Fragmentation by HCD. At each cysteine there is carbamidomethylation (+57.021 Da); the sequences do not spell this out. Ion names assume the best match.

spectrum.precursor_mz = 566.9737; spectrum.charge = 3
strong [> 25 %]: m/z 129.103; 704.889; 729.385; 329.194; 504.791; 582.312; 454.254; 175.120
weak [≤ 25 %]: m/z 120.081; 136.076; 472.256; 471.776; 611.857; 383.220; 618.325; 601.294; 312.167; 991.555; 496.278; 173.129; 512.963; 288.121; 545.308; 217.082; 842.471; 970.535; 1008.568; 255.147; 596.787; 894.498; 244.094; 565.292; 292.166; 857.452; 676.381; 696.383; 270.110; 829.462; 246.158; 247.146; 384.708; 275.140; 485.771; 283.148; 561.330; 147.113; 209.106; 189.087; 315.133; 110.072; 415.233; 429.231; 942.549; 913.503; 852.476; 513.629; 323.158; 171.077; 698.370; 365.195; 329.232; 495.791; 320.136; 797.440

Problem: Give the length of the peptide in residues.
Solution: Number of residues: 15.

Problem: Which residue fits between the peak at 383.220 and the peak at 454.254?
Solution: The residue matching the gap of 71.034 is alanine (A), residue mass 71.037.

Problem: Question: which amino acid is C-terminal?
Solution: Arginine, R.

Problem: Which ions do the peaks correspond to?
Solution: {"imm(H)": 110.072, "imm(F)": 120.081, "a2+": 173.129, "y1+": 175.120, "y2+": 246.158, "y5-NH3++": 283.148, "a3+": 329.232, "b6++": 365.195, "y3+": 383.220, "b7-H2O++": 384.708, "b8++": 429.231, "y4+": 454.254, "b4+": 472.256, "b9++": 485.771, "y5-NH3+": 565.292, "y5+": 582.312, "b5+": 601.294, "b6+": 729.385, "y14-H2O++": 797.440, "y7+": 842.471, "b8+": 857.452, "y8+": 913.503, "b9+": 970.535}

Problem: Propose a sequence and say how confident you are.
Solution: SLRDEKGALFQAHAR
Confidence in the match: 99%

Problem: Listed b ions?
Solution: b4, b5, b6, b8 and b9.

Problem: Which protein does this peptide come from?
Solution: Acyl-coenzyme A thioesterase 1 (ACOT1, Q86TX2), residues 37 to 51 (other genes whose proteins hold it: 1).

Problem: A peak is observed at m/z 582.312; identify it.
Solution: The ion observed at m/z 582.312 is y5+. It represents the last 5 residues (QAHAR), charge 1+.